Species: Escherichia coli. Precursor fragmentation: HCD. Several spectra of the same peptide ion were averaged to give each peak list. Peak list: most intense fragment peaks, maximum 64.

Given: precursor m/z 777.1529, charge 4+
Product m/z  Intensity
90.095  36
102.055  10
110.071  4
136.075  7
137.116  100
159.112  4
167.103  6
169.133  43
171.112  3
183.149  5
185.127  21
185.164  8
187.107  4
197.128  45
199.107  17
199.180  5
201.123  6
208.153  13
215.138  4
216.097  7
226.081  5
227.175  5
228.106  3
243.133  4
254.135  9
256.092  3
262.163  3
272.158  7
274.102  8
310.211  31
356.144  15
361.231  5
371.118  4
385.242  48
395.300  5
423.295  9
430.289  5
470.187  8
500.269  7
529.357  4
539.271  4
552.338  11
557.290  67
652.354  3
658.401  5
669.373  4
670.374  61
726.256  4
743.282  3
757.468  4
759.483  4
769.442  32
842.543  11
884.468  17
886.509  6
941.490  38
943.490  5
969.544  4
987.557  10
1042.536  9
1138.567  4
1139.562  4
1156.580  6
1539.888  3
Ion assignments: 185.127: y1 | 272.158: y2 | 385.242: y3 | 500.269: y4 | 557.290: y5 | 670.374: y6 | 769.442: y7 | 884.468: y8 | 941.490: y9 | 1042.536: y10 | 1156.580: y11 | 197.128: b2 | 310.211: b3 | 423.295: b4 | 552.338: b5 | 1138.567: y11-H2O | 1139.562: y11-NH3 | 169.133: a2 | 395.300: a4 | 171.112: IG internal | 199.107: TP internal | 199.180: LL-CO internal | 201.123: LS internal | 215.138: LE-CO internal | 216.097: NT internal | 227.175: LL internal | 243.133: LE internal | 256.092: TGD-H2O internal | 274.102: TGD internal | 356.144: PEE internal | 470.187: PEEN internal | 102.055: immonium E
Peptide: PVLLEPIM[Oxidation]KVEVETPEENTGDVIGDLSR[Label:13C(6)15N(4)]
Confidence in the match: 0.98
Monoisotopic mass: 3104.5827 Da
Bond coverage: 15 of 27
Order taken from the database: P1-V2, P6-E17